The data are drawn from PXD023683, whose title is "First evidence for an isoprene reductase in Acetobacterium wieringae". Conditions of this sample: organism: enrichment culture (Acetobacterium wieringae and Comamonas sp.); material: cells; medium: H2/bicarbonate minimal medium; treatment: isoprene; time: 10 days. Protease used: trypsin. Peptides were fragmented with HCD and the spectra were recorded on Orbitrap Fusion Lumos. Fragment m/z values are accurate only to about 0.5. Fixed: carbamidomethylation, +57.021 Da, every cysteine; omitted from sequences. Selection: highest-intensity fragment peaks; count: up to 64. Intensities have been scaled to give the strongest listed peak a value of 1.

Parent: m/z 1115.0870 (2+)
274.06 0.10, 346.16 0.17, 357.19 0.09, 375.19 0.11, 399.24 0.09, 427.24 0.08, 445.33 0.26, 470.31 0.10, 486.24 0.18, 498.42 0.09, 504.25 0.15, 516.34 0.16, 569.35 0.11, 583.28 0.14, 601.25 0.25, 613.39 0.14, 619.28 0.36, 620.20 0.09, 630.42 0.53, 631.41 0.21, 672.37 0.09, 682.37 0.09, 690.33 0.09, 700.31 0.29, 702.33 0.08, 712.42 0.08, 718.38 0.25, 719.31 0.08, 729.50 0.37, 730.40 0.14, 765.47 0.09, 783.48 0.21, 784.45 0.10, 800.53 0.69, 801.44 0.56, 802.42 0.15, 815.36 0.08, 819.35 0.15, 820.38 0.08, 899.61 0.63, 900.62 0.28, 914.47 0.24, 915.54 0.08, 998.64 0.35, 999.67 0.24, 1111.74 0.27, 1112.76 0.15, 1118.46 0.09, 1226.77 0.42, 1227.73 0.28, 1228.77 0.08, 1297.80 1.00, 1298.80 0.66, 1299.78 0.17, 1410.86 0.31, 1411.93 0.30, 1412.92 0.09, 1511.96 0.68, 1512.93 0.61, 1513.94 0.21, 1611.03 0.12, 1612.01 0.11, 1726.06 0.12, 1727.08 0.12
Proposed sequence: SGETEDVTIADLVVAVNAGQIK
Confidence in the match: 99%
Other contenders: none
PTMs: none
Precursor mass error: +2.6 ppm
Matched intensity: 84%
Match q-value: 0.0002
Measured neutral mass: 2228.159 Da
Order not shown by the fragments: S1-E3, G19-K22
Annotated peaks: 445.33 -> y4; 516.34 -> y5; 630.42 -> y6; 729.50 -> y7; 800.53 -> y8; 899.61 -> y9; 998.64 -> y10; 1111.74 -> y11; 1226.77 -> y12; 1297.80 -> y13; 1410.86 -> y14; 1511.96 -> y15; 1611.03 -> y16; 1726.06 -> y17; 274.06 -> b3; 375.19 -> b4; 504.25 -> b5; 619.28 -> b6; 718.38 -> b7; 819.35 -> b8; 1118.46 -> b11; 427.24 -> y4-H2O; 498.42 -> y5-H2O; 613.39 -> y6-NH3; 712.42 -> y7-NH3; 783.48 -> y8-NH3; 357.19 -> b4-H2O; 486.24 -> b5-H2O; 601.25 -> b6-H2O; 700.31 -> b7-H2O; 914.47 -> b9-H2O; 690.33 -> a7; 620.20 -> b6 M+1; 631.41 -> y6 M+1; 719.31 -> b7 M+1; 730.40 -> y7 M+1; 784.45 -> y8-NH3 M+1; 820.38 -> b8 M+1; 900.62 -> y9 M+1; 915.54 -> b9-H2O M+1; 999.67 -> y10 M+1; 1112.76 -> y11 M+1; 1227.73 -> y12 M+1; 1298.80 -> y13 M+1; 1411.93 -> y14 M+1; 1512.93 -> y15 M+1; 1612.01 -> y16 M+1; 1727.08 -> y17 M+1